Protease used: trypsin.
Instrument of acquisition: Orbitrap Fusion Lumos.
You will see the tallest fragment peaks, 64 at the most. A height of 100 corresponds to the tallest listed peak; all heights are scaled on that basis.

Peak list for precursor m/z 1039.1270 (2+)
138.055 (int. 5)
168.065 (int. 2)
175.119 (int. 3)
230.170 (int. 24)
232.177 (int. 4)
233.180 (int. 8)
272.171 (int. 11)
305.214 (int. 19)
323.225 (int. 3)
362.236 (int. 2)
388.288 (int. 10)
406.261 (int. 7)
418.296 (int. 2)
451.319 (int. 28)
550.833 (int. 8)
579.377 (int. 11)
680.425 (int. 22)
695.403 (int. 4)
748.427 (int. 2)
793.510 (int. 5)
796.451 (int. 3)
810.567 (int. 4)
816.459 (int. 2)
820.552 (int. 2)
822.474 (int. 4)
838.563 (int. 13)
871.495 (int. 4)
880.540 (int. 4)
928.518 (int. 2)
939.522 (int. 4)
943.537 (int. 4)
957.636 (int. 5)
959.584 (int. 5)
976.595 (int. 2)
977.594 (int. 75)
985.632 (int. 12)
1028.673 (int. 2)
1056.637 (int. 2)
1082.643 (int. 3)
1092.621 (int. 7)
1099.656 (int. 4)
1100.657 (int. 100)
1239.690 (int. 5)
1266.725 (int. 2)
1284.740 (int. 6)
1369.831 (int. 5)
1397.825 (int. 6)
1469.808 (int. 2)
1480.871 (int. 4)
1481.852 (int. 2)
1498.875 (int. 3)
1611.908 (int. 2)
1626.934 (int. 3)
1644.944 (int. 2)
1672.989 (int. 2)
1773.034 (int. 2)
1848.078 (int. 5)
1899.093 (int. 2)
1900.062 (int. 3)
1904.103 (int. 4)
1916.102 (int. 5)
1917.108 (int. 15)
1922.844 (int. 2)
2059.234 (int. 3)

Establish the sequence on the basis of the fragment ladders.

Neutral mass 2076.239 Da (precursor m/z 1039.1270, 2+).

y ions, from the C-terminus, starting at water plus a proton (19.018):
y1 451.319: +432.301 = K(+304.21)
y2 579.377: +128.058 = Q
y3 680.425: +101.048 = T
y4 793.510: +113.085 = L/I
y5 880.540: +87.030 = S
y6 977.594: +97.054 = P
y7 1092.621: +115.027 = D
y8 1239.690: +147.069 = F
Intact peptide (MH+) less the final y ion: 837.56 = a mass that would fit K(+304.21) + T, after taking off the terminal +304.21

b ladder, starting at 1.007 for a proton, read from the N-terminus:
b1 406.261: +405.254 = T with the terminal +304.21
b2 838.563: +432.302 = K(+304.21)
b3 985.632: +147.069 = F
b4 1100.657: +115.025 = D
b6 1284.740: +184.083 = a mass that would fit P + S
b7 1397.825: +113.085 = L/I
b8 1498.875: +101.050 = T
b9 1626.934: +128.059 = Q
(MH+ - H2O) less the final b ion: 432.30 = K(+304.21)

The matched peptide is [TMTpro]-TK[TMTpro]FDPSLTQK[TMTpro], calculated mass 2076.240 Da. Caveat: nothing in these steps tells L from I.

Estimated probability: 99%
Matched peaks: b4 = 1100.657, y6 = 977.594, y1 = 451.319, y3 = 680.425, cleaved tag = 305.214, b2 = 838.563, b3 = 985.632, y2 = 579.377, b1 = 406.261, y7 = 1092.621, b6 = 1284.740, b7 = 1397.825, y4 = 793.510, a7 = 1369.831, a3 = 957.636, y8 = 1239.690, y6-H2O = 959.584, a2 = 810.567, internal-K[TMTpro]FD = 695.403, b8-H2O = 1480.871, y5 = 880.540, b8 = 1498.875, b9 = 1626.934, b4-H2O = 1082.643, b6-H2O = 1266.725, b8-NH3 = 1481.852, b2-H2O = 820.552